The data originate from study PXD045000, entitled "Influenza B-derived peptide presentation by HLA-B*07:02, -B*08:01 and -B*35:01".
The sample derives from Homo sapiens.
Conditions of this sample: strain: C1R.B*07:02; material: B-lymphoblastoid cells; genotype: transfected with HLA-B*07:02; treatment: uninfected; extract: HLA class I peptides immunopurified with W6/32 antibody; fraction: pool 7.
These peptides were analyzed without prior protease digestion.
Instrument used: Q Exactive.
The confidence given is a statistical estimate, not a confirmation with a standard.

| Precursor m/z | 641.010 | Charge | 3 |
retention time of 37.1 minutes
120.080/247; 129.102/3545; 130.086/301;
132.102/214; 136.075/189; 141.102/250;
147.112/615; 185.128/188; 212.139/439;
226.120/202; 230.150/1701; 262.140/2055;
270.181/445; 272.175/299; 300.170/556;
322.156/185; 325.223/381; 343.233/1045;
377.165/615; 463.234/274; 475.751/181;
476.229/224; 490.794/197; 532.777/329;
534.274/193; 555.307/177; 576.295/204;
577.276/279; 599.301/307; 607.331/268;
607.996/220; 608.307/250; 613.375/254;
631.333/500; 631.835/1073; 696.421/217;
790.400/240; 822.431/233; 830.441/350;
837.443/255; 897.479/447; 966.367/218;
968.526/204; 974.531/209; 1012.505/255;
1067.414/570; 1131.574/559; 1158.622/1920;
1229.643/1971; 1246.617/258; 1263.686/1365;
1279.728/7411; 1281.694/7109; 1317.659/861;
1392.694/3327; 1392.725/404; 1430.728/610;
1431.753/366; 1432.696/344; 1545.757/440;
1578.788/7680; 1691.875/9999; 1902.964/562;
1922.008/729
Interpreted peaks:
- y1-H2O, 129.102
- y1-NH3, 130.086
- immonium Y, 136.075
- y1, 147.112
- b2-H2O, 212.139
- b2, 230.150
- y2, 262.140
- int LW-CO, 272.175
- int LW, 300.170
- b3-H2O, 325.223
- b3, 343.233
- y3, 377.165
- int LWY, 463.234
- y4, 476.229
- int LWYA, 534.274
- y5, 577.276
- b10-H2O++, 607.331
- b14++, 830.441
- y14-H2O++, 837.443
- y10, 1158.622
- y11, 1229.643
- y12, 1392.725
- y13, 1578.788
- y14, 1691.875
What it could be:
* TKLWYAPNRTITVDDK (confidence 99%)
Calculated monoisotopic mass: 1920.0105 Da | Share of listed intensity explained: 53% | Bonds covered: 10 of 15 | Species: Homo sapiens | Precursor neutral mass: 1920.008 Da | Residues the ladder does not order: T1-K2, P7-I11